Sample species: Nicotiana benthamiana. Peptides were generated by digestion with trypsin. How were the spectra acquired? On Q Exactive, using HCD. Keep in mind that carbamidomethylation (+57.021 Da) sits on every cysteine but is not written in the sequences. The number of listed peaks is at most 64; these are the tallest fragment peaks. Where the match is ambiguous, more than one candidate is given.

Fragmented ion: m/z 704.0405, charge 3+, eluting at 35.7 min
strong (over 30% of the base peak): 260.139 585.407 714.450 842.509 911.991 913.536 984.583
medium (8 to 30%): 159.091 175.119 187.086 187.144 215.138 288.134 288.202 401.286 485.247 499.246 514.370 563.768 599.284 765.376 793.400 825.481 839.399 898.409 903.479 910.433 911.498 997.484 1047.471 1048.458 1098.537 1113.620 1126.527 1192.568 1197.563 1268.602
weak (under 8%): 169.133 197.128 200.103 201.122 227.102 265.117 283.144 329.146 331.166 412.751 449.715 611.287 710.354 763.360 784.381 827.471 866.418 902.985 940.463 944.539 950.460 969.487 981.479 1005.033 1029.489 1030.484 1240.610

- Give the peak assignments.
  {"y1": 175.119, "y2": 288.202, "y3": 401.286, "y4": 514.370, "y5": 585.407, "y6": 714.450, "y7": 842.509, "y9": 984.583, "y10": 1113.620, "y17 2+": 911.991, "y18 2+": 1005.033, "b2": 288.134, "b8": 898.409, "b8 2+": 449.715, "b9": 997.484, "b9 2+": 499.246, "b10": 1126.527, "b10 2+": 563.768, "b11": 1197.563, "b11 2+": 599.284, "b12": 1268.602, "b14 2+": 763.360, "y7-NH3": 825.481, "y7-H2O 2+": 412.751, "y17-H2O 2+": 902.985, "y17-NH3 2+": 903.479, "a2": 260.139, "a9": 969.487, "a10": 1098.537, "a12": 1240.610, "AQ internal": 200.103, "PE internal": 227.102, "AQE internal": 329.146, "imm. W": 159.091}

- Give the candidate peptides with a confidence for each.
  TWGGRPENVQ[Deamidated]AAQEALLIR, firm